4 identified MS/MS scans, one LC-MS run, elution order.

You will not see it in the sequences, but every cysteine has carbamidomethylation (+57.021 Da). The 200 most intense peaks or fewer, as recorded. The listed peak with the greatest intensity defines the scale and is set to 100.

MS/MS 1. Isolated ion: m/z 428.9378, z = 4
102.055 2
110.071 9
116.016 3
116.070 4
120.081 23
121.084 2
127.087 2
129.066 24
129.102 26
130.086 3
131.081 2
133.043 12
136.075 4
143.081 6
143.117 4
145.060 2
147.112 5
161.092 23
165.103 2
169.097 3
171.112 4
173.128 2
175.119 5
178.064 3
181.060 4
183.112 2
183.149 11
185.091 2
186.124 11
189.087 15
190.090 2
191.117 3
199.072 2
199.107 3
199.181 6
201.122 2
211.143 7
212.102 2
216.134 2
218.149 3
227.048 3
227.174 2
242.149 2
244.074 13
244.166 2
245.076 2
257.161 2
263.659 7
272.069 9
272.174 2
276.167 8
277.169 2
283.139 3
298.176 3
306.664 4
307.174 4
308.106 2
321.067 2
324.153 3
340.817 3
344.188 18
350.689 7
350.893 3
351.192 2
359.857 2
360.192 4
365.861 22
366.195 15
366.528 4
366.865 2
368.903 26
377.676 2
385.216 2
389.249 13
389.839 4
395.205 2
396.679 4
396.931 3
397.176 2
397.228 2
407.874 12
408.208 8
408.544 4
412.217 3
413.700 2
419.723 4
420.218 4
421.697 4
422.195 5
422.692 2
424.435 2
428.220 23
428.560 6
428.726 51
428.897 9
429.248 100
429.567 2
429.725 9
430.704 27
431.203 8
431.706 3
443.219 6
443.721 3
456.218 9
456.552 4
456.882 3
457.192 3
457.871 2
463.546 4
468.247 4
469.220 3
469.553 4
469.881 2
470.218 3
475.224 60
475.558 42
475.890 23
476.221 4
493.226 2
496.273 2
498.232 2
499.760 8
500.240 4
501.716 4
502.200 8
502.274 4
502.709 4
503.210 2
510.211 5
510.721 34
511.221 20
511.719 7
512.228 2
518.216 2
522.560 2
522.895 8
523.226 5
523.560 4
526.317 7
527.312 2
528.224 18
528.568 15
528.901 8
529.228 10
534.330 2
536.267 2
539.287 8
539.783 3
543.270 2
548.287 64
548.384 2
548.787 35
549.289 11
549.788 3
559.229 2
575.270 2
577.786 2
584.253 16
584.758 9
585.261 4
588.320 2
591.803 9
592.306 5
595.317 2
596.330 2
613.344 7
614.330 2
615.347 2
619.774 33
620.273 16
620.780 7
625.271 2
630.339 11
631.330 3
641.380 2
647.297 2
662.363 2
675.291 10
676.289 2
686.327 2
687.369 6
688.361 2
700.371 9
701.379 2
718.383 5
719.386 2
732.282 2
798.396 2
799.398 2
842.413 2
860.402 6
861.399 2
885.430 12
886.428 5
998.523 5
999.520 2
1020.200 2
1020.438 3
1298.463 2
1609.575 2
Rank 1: ECGKAFCCSSHLTR - 99%
Error: -0.5 ppm
Labelled peaks:
* 102.055 = a1
* 110.071 = imm(H)
* 120.081 = imm(F)
* 121.084 = imm(F) 13C
* 133.043 = imm(C(cam))
* 175.119 = y1
* 186.124 = y3-H2O²⁺
* 257.161 = GKA internal
* 263.659 = y4²⁺
* 272.069 = b2-H2O
* 276.167 = y2
* 277.169 = y2 13C
* 307.174 = y5²⁺
* 308.106 = FC internal
* 321.067 = CC internal
* 340.817 = y8³⁺
* 350.689 = y6²⁺
* 351.192 = y6²⁺ 13C
* 389.249 = y3
* 389.839 = y9³⁺
* 396.679 = y13⁴⁺
* 396.931 = y13⁴⁺ 13C
* 421.697 = y7-H2O²⁺
* 422.195 = y7-NH3²⁺
* 424.435 = prec-H2O⁴⁺
* 430.704 = y7²⁺
* 431.203 = y7²⁺ 13C
* 431.706 = y7²⁺ 13C2
* 456.218 = y11³⁺
* 456.552 = y11³⁺ 13C
* 456.882 = y11³⁺ 13C2
* 457.192 = b4-H2O
* 475.224 = y12³⁺
* 475.558 = y12³⁺ 13C
* 475.890 = y12³⁺ 13C2
* 476.221 = y12³⁺ 13C3
* 501.716 = y8-H2O²⁺
* 502.200 = y8-NH3²⁺
* 510.721 = y8²⁺
* 511.221 = y8²⁺ 13C
* 511.719 = y8²⁺ 13C2
* 526.317 = y4
* 528.224 = b5-H2O
* 528.568 = y13³⁺
* 528.901 = y13³⁺ 13C
* 529.228 = b5-H2O 13C
* 584.253 = y9²⁺
* 584.758 = y9²⁺ 13C
* 585.261 = y9²⁺ 13C2
* 613.344 = y5
* 619.774 = y10²⁺
* 620.273 = y10²⁺ 13C
* 620.780 = y10²⁺ 13C2
* 675.291 = b6-H2O
* 676.289 = b6-H2O 13C
* 700.371 = y6
* 701.379 = y6 13C
* 860.402 = y7
* 861.399 = y7 13C
* 1020.438 = y8

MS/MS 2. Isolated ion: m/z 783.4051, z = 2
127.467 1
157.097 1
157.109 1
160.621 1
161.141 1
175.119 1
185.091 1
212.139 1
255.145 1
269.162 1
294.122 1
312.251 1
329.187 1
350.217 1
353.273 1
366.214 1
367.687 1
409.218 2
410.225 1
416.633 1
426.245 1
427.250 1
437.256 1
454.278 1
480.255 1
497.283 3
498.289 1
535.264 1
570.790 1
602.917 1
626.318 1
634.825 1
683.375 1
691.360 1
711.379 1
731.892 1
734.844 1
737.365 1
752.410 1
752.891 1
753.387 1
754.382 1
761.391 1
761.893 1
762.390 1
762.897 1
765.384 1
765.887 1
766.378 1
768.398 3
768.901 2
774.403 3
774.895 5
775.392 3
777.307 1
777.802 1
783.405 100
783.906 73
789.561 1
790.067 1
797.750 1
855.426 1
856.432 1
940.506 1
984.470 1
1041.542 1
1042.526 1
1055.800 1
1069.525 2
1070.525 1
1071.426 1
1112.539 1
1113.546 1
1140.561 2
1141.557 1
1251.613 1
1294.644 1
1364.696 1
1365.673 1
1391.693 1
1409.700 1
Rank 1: SPLRQETQEAPGPR - 99%
Error: -0.1 ppm
Labelled peaks:
* 157.097 = a2
* 157.109 = y1-H2O
* 175.119 = y1
* 185.091 = b2
* 255.145 = y2-NH3
* 329.187 = y3
* 409.218 = y4-NH3
* 410.225 = y4-NH3 13C
* 426.245 = y4
* 427.250 = y4 13C
* 437.256 = b4-NH3
* 454.278 = b4
* 480.255 = y5-NH3
* 497.283 = y5
* 498.289 = y5 13C
* 535.264 = b9²⁺
* 570.790 = b10²⁺
* 626.318 = y6
* 634.825 = y11²⁺
* 691.360 = y12²⁺
* 711.379 = b6
* 737.365 = y7-NH3
* 774.403 = prec-H2O²⁺
* 774.895 = prec-NH3²⁺
* 775.392 = prec-NH3²⁺ 13C
* 783.405 = prec²⁺
* 783.906 = prec²⁺ 13C
* 855.426 = y8
* 856.432 = y8 13C
* 984.470 = y9
* 1069.525 = b9
* 1070.525 = b9 13C
* 1112.539 = y10
* 1113.546 = y10 13C
* 1140.561 = b10
* 1141.557 = b10 13C
* 1251.613 = y11-NH3
* 1294.644 = b12
* 1364.696 = y12-NH3
* 1391.693 = b13

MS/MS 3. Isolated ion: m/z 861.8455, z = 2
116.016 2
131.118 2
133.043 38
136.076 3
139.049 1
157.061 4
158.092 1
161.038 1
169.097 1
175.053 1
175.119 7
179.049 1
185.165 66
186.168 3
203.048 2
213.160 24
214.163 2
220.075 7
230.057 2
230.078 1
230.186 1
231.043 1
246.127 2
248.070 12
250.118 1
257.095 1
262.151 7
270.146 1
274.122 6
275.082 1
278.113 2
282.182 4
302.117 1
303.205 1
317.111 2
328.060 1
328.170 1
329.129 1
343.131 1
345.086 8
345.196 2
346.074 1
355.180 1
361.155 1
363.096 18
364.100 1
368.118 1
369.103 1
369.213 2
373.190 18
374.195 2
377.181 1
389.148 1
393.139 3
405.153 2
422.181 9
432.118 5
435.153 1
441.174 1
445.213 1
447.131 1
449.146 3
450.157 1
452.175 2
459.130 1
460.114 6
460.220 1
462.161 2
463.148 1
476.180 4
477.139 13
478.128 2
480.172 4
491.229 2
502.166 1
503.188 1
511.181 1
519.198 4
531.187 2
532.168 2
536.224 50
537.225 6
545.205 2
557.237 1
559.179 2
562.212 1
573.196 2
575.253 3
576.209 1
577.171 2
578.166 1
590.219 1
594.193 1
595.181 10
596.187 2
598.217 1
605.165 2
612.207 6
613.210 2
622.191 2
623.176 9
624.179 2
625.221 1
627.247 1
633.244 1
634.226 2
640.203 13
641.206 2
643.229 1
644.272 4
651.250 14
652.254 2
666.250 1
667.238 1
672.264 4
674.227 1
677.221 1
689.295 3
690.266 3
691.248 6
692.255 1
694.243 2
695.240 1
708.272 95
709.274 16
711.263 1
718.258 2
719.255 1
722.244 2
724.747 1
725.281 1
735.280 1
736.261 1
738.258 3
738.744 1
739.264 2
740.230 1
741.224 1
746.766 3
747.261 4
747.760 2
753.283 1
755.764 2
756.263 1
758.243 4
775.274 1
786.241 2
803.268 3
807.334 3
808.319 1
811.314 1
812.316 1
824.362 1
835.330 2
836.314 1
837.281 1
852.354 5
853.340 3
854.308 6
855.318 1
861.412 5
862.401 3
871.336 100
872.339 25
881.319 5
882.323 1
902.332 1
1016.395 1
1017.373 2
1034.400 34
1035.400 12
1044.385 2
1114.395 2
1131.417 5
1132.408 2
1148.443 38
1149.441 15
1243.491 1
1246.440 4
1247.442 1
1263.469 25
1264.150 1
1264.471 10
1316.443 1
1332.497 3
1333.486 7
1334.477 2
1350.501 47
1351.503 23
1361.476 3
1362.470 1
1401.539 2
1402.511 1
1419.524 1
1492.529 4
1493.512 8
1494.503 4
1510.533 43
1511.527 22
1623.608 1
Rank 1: VICSDNYYGDNCSR - 99%
Error: -0.5 ppm
Labelled peaks:
* 133.043 = imm(C(cam))
* 136.076 = imm(Y)
* 158.092 = y1-NH3
* 175.119 = y1
* 185.165 = a2
* 186.168 = a2 13C
* 213.160 = b2
* 214.163 = b2 13C
* 220.075 = CS-CO internal
* 230.078 = DN internal
* 246.127 = IC-CO internal
* 248.070 = CS internal
* 250.118 = NY-CO internal
* 262.151 = y2
* 274.122 = IC internal
* 275.082 = NC internal
* 278.113 = NY internal
* 317.111 = SDN internal
* 345.086 = CSD-H2O internal
* 345.196 = a3
* 355.180 = b3-H2O
* 361.155 = ICS internal
* 363.096 = CSD internal
* 364.100 = CSD internal 13C
* 373.190 = b3
* 374.195 = b3 13C
* 393.139 = DNY internal
* 405.153 = y3-NH3
* 422.181 = y3
* 441.174 = NYY internal
* 447.131 = GDNC internal
* 460.220 = b4
* 476.180 = ICSD internal
* 477.139 = CSDN internal
* 480.172 = SDNY internal
* 519.198 = y4-NH3
* 536.224 = y4
* 537.225 = y4 13C
* 557.237 = b5-H2O
* 575.253 = b5
* 633.244 = y5-H2O
* 634.226 = y5-NH3
* 651.250 = y5
* 652.254 = y5 13C
* 667.238 = y11-NH3²⁺
* 672.264 = b6-NH3
* 689.295 = b6
* 690.266 = y6-H2O
* 691.248 = y6-NH3
* 692.255 = y6-NH3 13C
* 708.272 = y6
* 709.274 = y6 13C
* 746.766 = y12-H2O²⁺
* 747.261 = y12-NH3²⁺
* 747.760 = y12-NH3²⁺ 13C
* 755.764 = y12²⁺
* 756.263 = y12²⁺ 13C
* 824.362 = a7
* 835.330 = b7-NH3
* 852.354 = b7
* 853.340 = prec-NH3²⁺
* 854.308 = y7-NH3
* 855.318 = y7-NH3 13C
* 871.336 = y7
* 872.339 = y7 13C
* 1016.395 = y8-H2O
* 1017.373 = y8-NH3
* 1034.400 = y8
* 1035.400 = y8 13C
* 1131.417 = y9-NH3
* 1148.443 = y9
* 1149.441 = y9 13C
* 1246.440 = y10-NH3
* 1247.442 = y10-NH3 13C
* 1263.469 = y10
* 1264.471 = y10 13C
* 1332.497 = y11-H2O
* 1333.486 = y11-NH3
* 1350.501 = y11
* 1351.503 = y11 13C
* 1492.529 = y12-H2O
* 1493.512 = y12-NH3
* 1494.503 = y12-NH3 13C
* 1510.533 = y12
* 1511.527 = y12 13C
* 1623.608 = y13

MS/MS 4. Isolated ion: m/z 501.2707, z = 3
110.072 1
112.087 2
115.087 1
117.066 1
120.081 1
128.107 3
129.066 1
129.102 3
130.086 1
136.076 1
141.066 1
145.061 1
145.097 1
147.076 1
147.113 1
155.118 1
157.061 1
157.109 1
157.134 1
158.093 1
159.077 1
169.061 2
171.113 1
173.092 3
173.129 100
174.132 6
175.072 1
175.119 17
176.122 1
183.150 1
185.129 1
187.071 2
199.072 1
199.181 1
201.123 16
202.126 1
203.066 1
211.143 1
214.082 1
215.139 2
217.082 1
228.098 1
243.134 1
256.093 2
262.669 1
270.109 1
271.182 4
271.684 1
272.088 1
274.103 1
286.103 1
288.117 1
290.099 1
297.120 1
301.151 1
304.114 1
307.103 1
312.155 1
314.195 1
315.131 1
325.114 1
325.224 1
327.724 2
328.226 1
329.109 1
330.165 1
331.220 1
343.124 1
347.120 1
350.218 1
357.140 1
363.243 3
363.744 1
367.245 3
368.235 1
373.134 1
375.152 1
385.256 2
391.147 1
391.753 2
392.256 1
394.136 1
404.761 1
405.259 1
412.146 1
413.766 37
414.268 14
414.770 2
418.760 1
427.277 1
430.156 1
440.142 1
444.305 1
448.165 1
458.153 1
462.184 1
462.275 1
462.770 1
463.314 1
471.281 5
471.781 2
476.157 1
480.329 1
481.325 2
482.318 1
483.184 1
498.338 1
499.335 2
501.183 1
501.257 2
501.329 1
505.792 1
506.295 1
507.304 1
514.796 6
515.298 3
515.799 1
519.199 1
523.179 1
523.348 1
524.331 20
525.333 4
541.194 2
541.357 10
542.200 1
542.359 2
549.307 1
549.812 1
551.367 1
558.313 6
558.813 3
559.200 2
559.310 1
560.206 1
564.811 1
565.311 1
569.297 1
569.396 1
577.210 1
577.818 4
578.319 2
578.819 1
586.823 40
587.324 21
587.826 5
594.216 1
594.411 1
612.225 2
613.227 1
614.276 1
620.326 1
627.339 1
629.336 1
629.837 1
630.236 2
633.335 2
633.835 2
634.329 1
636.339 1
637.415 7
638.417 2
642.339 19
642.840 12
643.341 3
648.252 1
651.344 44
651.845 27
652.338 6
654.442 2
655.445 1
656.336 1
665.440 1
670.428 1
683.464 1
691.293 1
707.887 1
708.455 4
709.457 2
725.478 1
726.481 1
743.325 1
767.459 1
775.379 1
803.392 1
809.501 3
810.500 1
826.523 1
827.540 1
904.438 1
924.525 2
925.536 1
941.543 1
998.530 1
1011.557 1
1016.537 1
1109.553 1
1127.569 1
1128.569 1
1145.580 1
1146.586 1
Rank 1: SLEGSSDTALPLRR - 99%
Error: +0.4 ppm
Labelled peaks:
* 112.087 = imm(R-NH3)
* 117.066 = GS-CO internal
* 145.061 = GS internal
* 145.097 = TA-CO internal
* 147.076 = SS-CO internal
* 157.061 = SS-H2O internal
* 157.109 = y1-H2O
* 157.134 = AL-CO internal
* 158.093 = y1-NH3
* 159.077 = EG-CO internal
* 169.061 = EG-H2O internal
* 173.092 = TA internal
* 173.129 = a2
* 174.132 = a2 13C
* 175.072 = SS internal
* 175.119 = y1
* 176.122 = y1 13C
* 183.150 = LP-CO internal
* 185.129 = AL internal
* 187.071 = EG internal
* 199.072 = DT-H2O internal
* 201.123 = b2
* 202.126 = b2 13C
* 203.066 = SD internal
* 211.143 = LP internal
* 215.139 = LE-CO internal
* 217.082 = DT internal
* 243.134 = LE internal
* 256.093 = EGS-H2O internal
* 262.669 = y4-NH3²⁺
* 270.109 = DTA-H2O internal
* 271.182 = y4²⁺
* 271.684 = y4²⁺ 13C
* 272.088 = SSD-H2O internal
* 274.103 = EGS internal
* 286.103 = SDT-H2O internal
* 288.117 = DTA internal
* 290.099 = SSD internal
* 304.114 = SDT internal
* 312.155 = b3-H2O
* 314.195 = y2-NH3
* 327.724 = y5²⁺
* 328.226 = y5²⁺ 13C
* 330.165 = b3
* 331.220 = y2
* 347.120 = GSSD internal
* 363.243 = y6²⁺
* 363.744 = y6²⁺ 13C
* 367.245 = PLR internal
* 375.152 = SDTA internal
* 391.147 = SSDT internal
* 404.761 = y7-H2O²⁺
* 405.259 = y7-H2O²⁺ 13C
* 413.766 = y7²⁺
* 414.268 = y7²⁺ 13C
* 414.770 = y7²⁺ 13C2
* 427.277 = y3-NH3
* 444.305 = y3
* 462.275 = y8-H2O²⁺
* 462.770 = y8-NH3²⁺
* 471.281 = y8²⁺
* 471.781 = y8²⁺ 13C
* 480.329 = LPLR internal
* 505.792 = y9-H2O²⁺
* 506.295 = y9-H2O²⁺ 13C
* 514.796 = y9²⁺
* 515.298 = y9²⁺ 13C
* 515.799 = y9²⁺ 13C2
* 523.348 = y4-H2O
* 524.331 = y4-NH3
* 525.333 = y4-NH3 13C
* 541.357 = y4
* 542.359 = y4 13C
* 549.307 = y10-H2O²⁺
* 549.812 = y10-H2O²⁺ 13C
* 558.313 = y10²⁺
* 558.813 = y10²⁺ 13C
* 559.310 = y10²⁺ 13C2
* 577.818 = y11-H2O²⁺
* 578.319 = y11-H2O²⁺ 13C
* 578.819 = y11-H2O²⁺ 13C2
* 586.823 = y11²⁺
* 587.324 = y11²⁺ 13C
* 587.826 = y11²⁺ 13C2
* 637.415 = y5-NH3
* 638.417 = y5-NH3 13C
* 642.339 = y12-H2O²⁺
* 642.840 = y12-H2O²⁺ 13C
* 643.341 = y12-H2O²⁺ 13C2
* 651.344 = y12²⁺
* 651.845 = y12²⁺ 13C
* 654.442 = y5
* 655.445 = y5 13C
* 707.887 = y13²⁺
* 708.455 = y6-NH3
* 709.457 = y6-NH3 13C
* 725.478 = y6
* 726.481 = y6 13C
* 809.501 = y7-NH3
* 810.500 = y7-NH3 13C
* 826.523 = y7
* 924.525 = y8-NH3
* 925.536 = y8-NH3 13C
* 1011.557 = y9-NH3

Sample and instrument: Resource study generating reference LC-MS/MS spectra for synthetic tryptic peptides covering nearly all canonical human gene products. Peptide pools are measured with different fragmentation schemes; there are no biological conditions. Experimental condition: run type: standard. The method of fragmentation was HCD. The sample consists of synthetic peptides.